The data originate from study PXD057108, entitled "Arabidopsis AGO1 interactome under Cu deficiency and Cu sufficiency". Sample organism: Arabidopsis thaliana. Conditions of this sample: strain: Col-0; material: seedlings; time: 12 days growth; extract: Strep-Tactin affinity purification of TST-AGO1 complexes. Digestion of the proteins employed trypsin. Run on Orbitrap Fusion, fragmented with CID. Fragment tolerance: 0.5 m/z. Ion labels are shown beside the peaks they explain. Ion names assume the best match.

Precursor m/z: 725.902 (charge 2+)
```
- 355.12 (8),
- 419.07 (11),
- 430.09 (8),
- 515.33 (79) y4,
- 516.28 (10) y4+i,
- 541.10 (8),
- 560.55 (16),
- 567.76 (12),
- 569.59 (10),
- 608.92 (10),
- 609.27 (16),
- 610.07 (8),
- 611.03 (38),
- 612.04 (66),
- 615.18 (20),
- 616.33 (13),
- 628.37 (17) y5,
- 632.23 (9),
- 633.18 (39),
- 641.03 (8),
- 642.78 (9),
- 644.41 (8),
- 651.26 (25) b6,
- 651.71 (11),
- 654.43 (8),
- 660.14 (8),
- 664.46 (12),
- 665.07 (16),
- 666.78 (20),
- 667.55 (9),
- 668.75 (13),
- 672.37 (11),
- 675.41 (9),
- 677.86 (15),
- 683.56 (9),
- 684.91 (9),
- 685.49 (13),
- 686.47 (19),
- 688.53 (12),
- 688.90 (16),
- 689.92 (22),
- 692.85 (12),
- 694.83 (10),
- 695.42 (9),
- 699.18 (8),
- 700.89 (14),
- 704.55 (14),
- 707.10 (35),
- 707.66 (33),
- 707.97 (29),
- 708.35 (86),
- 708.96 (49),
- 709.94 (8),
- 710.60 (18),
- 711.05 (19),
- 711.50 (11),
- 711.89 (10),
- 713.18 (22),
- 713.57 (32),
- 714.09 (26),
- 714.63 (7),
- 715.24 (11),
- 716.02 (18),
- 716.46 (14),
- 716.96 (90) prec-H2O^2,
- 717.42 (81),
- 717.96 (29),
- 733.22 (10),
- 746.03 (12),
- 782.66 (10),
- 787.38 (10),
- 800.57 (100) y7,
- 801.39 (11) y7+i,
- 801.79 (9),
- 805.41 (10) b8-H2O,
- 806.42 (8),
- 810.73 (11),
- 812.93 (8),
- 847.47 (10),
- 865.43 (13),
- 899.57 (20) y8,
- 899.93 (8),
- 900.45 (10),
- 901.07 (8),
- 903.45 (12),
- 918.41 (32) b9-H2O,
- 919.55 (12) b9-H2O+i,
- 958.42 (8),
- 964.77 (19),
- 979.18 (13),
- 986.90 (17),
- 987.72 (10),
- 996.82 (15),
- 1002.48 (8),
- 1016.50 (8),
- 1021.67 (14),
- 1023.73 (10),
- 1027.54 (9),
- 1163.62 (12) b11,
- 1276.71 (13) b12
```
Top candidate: AYTQ[Deamidated]SVATLNLLR
Confidence: very high
Modified residues: deamidation on Q4 | Cleavages seen: 6 of 12 | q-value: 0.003